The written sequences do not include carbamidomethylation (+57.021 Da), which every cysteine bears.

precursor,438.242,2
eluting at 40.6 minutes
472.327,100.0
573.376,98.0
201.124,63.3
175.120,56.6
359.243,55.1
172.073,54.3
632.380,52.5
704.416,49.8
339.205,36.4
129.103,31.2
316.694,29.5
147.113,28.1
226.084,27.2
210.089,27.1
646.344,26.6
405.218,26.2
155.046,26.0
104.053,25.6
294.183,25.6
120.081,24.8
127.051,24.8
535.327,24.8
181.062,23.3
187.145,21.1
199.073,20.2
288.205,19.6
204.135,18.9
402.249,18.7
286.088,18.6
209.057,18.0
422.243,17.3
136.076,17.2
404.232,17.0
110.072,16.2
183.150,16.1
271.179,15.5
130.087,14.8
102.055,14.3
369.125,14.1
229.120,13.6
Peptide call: GNMTLAIR
Match probability: 99%
Could also be: nothing close
Monoisotopic mass: 874.4695 Da
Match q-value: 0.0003
Precursor neutral mass: 874.469 Da
Order taken from the database: G1-N2
Ion assignments:
y4	472.327
y5	573.376
y1	175.120
y3	359.243
b2	172.073
y6	704.416
b2-NH3	155.046
immonium M	104.053
y2	288.205
b3-NH3	286.088
y2-NH3	271.179

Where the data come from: This sample is of Zalophus californianus origin. Recorded for this sample: material: cerebrospinal fluid; setting: stranded animals in rehabilitation, collected post-mortem. Enzyme: trypsin. Instrument of acquisition: Orbitrap Fusion Lumos.